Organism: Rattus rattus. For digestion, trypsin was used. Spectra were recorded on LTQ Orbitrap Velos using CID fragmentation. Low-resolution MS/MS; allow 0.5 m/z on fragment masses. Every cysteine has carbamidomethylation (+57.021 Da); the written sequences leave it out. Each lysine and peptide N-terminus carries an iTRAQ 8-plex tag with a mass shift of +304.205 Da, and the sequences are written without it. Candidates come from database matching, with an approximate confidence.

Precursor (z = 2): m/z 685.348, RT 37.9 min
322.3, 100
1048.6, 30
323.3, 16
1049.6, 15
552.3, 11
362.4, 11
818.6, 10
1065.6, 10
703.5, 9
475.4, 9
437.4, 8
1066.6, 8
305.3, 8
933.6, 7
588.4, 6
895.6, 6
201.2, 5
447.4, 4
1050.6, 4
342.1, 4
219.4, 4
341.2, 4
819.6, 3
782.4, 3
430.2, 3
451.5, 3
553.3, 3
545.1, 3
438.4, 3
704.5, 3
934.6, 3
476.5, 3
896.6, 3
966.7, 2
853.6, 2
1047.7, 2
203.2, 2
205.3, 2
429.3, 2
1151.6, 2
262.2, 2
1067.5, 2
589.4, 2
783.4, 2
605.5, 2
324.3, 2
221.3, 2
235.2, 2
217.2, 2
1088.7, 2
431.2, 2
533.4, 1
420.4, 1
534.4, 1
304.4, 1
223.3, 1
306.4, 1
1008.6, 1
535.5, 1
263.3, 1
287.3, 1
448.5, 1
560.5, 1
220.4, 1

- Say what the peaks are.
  [(322.3, "y2 +FR"), (437.4, "y3 +D"), (552.3, "y4 +D"), (782.4, "y6 +DD"), (895.6, "y7 +I"), (362.4, "b1 +G"), (475.4, "b2 +I"), (588.4, "b3 +I"), (703.5, "b4 +D"), (818.6, "b5 +D"), (933.6, "b6 +D"), (1048.6, "b7 +D"), (305.3, "y2-NH3"), (447.4, "a2"), (438.4, "y3 M+1"), (476.5, "b2 M+1"), (553.3, "y4 M+1"), (589.4, "b3 M+1"), (704.5, "b4 M+1"), (783.4, "y6 M+1"), (819.6, "b5 M+1"), (896.6, "y7 M+1"), (934.6, "b6 M+1"), (1049.6, "b7 M+1")]

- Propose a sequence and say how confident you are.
  GIIDDDDFR (confidence 99%)

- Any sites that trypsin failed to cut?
  No.

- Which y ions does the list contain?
  y2, y3, y4, y6 and y7.

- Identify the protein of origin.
  RNA uridylyltransferase (Tut7, A0A8I6GE00, Rattus norvegicus), residues 17 to 25.